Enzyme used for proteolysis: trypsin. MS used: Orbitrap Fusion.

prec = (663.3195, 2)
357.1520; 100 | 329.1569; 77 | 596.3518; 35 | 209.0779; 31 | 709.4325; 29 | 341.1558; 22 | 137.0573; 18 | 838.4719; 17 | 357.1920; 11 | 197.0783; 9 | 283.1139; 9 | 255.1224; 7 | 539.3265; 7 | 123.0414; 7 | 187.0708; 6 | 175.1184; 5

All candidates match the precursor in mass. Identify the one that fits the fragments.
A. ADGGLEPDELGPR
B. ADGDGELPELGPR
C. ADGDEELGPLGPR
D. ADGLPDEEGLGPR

Choice C, ADGDEELGPLGPR.

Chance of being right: 99%
Fragment assignments: {"175.1184": "y(1)", "187.0708": "b(2)", "539.3265": "y(5)", "596.3518": "y(6)", "709.4325": "y(7)", "838.4719": "y(8)"}